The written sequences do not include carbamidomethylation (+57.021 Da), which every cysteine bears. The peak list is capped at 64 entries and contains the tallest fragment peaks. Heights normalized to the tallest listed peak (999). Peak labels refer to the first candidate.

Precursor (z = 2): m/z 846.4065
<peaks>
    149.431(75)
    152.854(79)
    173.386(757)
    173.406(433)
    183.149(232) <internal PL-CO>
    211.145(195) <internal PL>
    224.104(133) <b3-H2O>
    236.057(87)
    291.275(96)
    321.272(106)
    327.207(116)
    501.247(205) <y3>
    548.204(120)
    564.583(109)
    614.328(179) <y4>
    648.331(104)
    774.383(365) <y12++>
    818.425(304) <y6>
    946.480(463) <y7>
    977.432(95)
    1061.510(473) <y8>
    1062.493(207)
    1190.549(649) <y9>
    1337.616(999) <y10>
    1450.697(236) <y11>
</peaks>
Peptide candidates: {"GSPLFEDQGFLYYR": "99%"}
Molecular formula: C80H110N18O23
Calculated monoisotopic mass: 1690.7991 Da
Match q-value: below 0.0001

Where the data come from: The origin of the sample is Ferrimicrobium acidiphilum DSM 19497. Sample conditions: run type: fraction series; strain: DSM 19497; material: cells; fraction: basic reverse phase fraction 11. The digest was prepared with trypsin. Data were collected with HCD fragmentation on Orbitrap Fusion.